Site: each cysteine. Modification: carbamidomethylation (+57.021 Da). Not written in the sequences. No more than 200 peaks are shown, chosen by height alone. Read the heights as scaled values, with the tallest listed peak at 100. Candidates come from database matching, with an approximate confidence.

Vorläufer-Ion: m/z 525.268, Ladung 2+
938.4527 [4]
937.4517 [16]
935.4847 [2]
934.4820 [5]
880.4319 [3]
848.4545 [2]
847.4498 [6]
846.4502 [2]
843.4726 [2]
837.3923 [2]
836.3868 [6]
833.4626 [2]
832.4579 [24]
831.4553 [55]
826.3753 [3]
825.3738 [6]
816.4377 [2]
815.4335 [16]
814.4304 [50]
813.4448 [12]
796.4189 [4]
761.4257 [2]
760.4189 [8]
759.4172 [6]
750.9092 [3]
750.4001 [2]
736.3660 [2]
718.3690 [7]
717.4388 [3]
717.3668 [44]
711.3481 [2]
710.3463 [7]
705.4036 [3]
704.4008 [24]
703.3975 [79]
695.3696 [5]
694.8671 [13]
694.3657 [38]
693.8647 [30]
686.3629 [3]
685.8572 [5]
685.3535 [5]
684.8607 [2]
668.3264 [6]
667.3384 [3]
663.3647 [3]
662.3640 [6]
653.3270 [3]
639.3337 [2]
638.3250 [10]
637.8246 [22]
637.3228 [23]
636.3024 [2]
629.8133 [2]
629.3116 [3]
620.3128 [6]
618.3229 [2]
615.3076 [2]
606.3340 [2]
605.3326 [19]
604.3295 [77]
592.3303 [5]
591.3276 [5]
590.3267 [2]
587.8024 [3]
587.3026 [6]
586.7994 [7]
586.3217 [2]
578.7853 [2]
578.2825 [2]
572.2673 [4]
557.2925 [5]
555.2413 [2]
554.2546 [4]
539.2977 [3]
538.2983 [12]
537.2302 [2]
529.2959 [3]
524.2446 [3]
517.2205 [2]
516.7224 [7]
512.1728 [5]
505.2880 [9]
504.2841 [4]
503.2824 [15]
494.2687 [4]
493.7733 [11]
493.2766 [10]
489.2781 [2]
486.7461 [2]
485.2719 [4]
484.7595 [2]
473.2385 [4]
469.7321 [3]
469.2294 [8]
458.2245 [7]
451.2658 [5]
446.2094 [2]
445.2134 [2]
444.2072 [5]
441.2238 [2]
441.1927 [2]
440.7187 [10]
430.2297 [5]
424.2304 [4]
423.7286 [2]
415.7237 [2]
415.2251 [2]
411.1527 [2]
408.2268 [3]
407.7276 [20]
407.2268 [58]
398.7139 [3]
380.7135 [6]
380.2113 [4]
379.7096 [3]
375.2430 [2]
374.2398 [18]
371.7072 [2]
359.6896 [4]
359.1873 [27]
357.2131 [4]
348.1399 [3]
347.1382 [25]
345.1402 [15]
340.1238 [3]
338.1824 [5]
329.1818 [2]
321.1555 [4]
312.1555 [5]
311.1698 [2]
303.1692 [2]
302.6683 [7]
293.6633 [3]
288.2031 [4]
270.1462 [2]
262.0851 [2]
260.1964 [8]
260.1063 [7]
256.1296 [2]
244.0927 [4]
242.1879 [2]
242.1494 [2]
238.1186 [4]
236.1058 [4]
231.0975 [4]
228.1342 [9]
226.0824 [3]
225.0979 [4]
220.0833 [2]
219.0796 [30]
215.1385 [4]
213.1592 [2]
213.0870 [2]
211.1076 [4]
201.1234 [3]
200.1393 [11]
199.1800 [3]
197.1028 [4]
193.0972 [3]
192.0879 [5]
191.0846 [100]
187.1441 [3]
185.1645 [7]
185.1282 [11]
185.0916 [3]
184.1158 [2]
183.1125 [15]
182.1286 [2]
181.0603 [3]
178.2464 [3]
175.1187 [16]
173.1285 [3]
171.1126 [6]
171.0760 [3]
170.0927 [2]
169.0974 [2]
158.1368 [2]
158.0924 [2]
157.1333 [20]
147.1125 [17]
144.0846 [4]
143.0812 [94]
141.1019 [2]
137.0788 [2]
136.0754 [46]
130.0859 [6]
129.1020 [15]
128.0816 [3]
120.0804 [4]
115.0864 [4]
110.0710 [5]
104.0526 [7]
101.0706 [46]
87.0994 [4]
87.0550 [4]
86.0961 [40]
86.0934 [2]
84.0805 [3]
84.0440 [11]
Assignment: SMQVTENIK
P(correct): 0.99
Theoretical neutral mass: 1048.5223 Da
Explained intensity: 52%
From protein: Dipeptidyl-peptidase (PI172_1995, A0AAD1F7Y0)
Taxon: Prevotella intermedia
Observed mass: 1048.521 Da
Order not shown by the fragments: S1-M2
Interpreted peaks:
- 84.04: E-H2O immonium
- 84.08: K-NH3 immonium
- 86.10: L/I immonium
- 87.06: N immonium
- 87.10: L/I immonium isotope
- 101.07: Q immonium
- 104.05: M immonium
- 129.10: y(1)-H2O
- 130.09: y(1)-NH3
- 147.11: y(1)
- 173.13: internal VT-CO
- 183.11: internal VT-H2O
- 184.12: internal VT-H2O isotope
- 191.08: a(2)
- 192.09: a(2) isotope
- 200.14: internal QV-CO
- 201.12: internal VT
- 213.09: internal TE-H2O
- 219.08: b(2)
- 220.08: b(2) isotope
- 226.08: internal EN-H2O
- 228.13: internal QV
- 231.10: internal TE
- 242.19: y(2)-H2O
- 244.09: internal EN
- 260.11: internal MQ
- 260.20: y(2)
- 293.66: y(5)-H2O++
- 302.67: y(5)++
- 303.17: y(5)++ isotope
- 311.17: internal QVT-H2O
- 329.18: internal QVT
- 345.14: internal TEN
- 347.14: b(3)
- 348.14: b(3) isotope
- 357.21: y(3)-NH3
- 374.24: y(3)
- 375.24: y(3) isotope
- 407.23: y(7)-H2O++
- 407.73: y(7)-H2O++ isotope
- 408.23: y(7)-H2O++ 2nd isotope
- 444.21: internal VTEN
- 445.21: internal VTEN isotope
- 446.21: b(4)
- 458.22: internal QVTE
- 473.24: y(8)-NH3++
- 485.27: y(4)-H2O
- 503.28: y(4)
- 504.28: y(4) isotope
- 586.32: y(5)-H2O
- 604.33: y(5)
- 605.33: y(5) isotope
- 606.33: y(5) 2nd isotope
- 703.40: y(6)
- 704.40: y(6) isotope
- 705.40: y(6) 2nd isotope
- 813.44: y(7)-H2O
- 814.43: y(7)-NH3
- 815.43: y(7)-NH3 isotope
- 816.44: y(7)-NH3 2nd isotope
- 831.46: y(7)
- 832.46: y(7) isotope
- 833.46: y(7) 2nd isotope

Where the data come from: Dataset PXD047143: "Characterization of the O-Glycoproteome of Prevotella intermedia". The sample under study is from Prevotella intermedia ATCC 25611 = DSM 20706. Experimental condition: strain: ATCC 25611. The peptides come from proteins digested with trypsin. Acquisition instrument: Orbitrap Fusion Lumos.